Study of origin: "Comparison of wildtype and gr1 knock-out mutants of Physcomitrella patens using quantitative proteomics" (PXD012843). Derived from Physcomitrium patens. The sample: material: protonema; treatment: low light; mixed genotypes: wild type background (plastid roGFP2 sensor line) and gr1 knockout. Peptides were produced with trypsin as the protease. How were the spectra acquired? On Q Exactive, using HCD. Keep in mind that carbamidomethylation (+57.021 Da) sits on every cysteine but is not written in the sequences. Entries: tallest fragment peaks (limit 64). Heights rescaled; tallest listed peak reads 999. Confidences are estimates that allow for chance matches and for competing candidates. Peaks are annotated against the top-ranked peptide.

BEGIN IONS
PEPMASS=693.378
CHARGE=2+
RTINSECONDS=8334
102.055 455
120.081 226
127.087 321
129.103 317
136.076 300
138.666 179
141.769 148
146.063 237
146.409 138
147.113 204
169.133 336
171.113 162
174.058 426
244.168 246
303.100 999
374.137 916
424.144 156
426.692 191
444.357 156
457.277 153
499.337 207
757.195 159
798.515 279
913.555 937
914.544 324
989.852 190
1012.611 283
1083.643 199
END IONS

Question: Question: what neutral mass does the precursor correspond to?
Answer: In daltons, 1384.741, from (m/z − 1.00728) × 2.

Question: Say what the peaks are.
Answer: 147.113 [y_1 +K] | 499.337 [y_4 +RPV] | 798.515 [y_7 +TVV] | 913.555 [y_8 +D] | 457.277 [y_8²⁺] | 1012.611 [y_9 +V] | 1083.643 [y_10 +A] | 174.058 [b_1 +(ac)-M] | 303.100 [b_2 +E] | 374.137 [b_3 +A] | 129.103 [y_1-H2O] | 146.063 [a_1] | 171.113 [AV internal] | 102.055 [E immonium]

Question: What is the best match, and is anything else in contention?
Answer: (ac)-MEAVDTVVRPVK (0.99)